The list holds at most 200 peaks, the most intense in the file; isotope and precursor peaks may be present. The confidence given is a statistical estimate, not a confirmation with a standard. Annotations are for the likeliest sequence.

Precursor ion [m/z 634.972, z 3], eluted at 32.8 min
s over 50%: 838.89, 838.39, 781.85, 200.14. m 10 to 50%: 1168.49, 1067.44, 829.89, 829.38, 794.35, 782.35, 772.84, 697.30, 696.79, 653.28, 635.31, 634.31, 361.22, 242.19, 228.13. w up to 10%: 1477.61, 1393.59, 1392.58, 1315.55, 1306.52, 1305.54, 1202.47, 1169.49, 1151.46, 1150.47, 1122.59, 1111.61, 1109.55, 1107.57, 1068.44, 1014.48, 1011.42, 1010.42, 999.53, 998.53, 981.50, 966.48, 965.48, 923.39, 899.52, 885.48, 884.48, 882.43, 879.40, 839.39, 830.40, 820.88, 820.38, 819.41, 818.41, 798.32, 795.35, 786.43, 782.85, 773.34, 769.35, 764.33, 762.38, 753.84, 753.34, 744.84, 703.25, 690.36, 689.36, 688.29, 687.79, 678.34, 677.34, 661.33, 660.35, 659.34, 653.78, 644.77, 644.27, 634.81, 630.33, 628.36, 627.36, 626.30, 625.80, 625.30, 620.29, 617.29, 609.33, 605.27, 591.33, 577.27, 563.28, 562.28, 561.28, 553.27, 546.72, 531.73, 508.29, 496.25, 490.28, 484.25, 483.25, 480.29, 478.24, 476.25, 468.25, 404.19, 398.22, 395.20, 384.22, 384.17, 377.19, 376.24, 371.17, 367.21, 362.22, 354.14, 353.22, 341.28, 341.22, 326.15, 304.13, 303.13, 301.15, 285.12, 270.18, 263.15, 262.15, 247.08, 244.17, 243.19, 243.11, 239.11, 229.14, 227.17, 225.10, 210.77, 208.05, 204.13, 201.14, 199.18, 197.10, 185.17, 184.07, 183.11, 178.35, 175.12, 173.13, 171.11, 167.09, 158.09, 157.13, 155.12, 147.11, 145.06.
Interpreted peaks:
y1: 175.12
y2: 262.15
y3: 361.22
y4: 476.25
y5: 563.28
y7: 794.35
y8: 923.39
y9: 1010.42
y10: 1067.44
y11: 1168.49
y12: 1305.54
y12++: 653.28
y13: 1392.58
y13++: 696.79
y14++: 753.34
y15++: 781.85
y16++: 838.39
b2: 228.13
b3: 341.22
b11: 1109.55
y1-NH3: 158.09
y6-NH3: 617.29
y11-H2O: 1150.47
y12-H2O++: 644.27
y13-H2O++: 687.79
y15-H2O++: 772.84
y16-H2O++: 829.38
a2: 200.14
int. GS: 145.06
int. IG: 171.11
int. SH-CO: 197.10
int. LI-CO: 199.18
int. SH: 225.10
int. LI: 227.17
int. HT: 239.11
int. SHT: 326.15
int. GISH: 395.20
a2 M+1: 201.14
b2 M+1: 229.14
y12-H2O++ M+1: 644.77
y12++ M+1: 653.78
y13-H2O++ M+1: 688.29
y13++ M+1: 697.30
y14++ M+1: 753.84
y15-H2O++ M+1: 773.34
y15++ M+1: 782.35
y15++ M+2: 782.85
y7 M+1: 795.35
y16-H2O++ M+1: 829.89
y16++ M+1: 838.89
y16++ M+2: 839.39
y9 M+1: 1011.42
y10 M+1: 1068.44
y11 M+1: 1169.49
y13 M+1: 1393.59
Peptide matches:
#1 [Carbamidomethyl]-GLIGISHTGSEC[Carbamidomethyl]ASDVSR - 70%

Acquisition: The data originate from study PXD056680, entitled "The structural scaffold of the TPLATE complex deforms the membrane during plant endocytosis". Biological source: Arabidopsis thaliana. Proteolytic enzyme: trypsin.